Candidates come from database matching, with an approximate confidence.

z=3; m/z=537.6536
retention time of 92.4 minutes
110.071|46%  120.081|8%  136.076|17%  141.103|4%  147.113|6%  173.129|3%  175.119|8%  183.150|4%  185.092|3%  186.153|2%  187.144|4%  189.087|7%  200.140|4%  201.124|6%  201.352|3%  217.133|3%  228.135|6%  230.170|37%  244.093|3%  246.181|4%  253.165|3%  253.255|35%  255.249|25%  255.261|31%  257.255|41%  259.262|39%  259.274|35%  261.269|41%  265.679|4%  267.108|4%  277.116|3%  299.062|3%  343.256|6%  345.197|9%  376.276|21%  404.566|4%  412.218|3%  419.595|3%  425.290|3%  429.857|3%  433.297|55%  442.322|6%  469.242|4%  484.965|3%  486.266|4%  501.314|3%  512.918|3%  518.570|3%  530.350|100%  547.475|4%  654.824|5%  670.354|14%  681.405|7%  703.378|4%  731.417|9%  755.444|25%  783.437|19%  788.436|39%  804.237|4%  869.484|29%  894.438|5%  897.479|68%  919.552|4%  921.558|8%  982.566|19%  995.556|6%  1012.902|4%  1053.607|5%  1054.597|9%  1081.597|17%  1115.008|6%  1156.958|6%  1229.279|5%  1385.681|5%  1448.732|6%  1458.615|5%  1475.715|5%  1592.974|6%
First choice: DTIRPSINLAPGK(+229.16)
Chance of being right: 99%
Lower-ranked matches: none found
Chemical formula: C68[13C]4H124N19[15N]O21
Precursor error: +2.2 ppm
Bond coverage: 7 of 12
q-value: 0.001
From protein: Calponin-homology (CH) domain-containing protein (MGAL_10B092334B, A0A8B6CEG0)
Protein positions: 278-290
Taxon: Mytilus galloprovincialis
Observed mass: 1609.939 Da
What each peak is: {"189.087": "a2", "230.170": "intact tag", "265.679": "y3^2+", "376.276": "y1", "412.218": "int. PSIN", "433.297": "y2", "469.242": "b4-NH3", "486.266": "b4", "530.350": "y3", "670.354": "b6", "755.444": "a7", "783.437": "b7", "869.484": "a8", "897.479": "b8", "1053.607": "a10", "1081.597": "b10"}

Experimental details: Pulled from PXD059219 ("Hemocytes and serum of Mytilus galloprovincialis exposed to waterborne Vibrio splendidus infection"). The biological source of the sample is Mytilus galloprovincialis. Protein cleavage by trypsin. Spectrometer: LTQ Orbitrap Elite.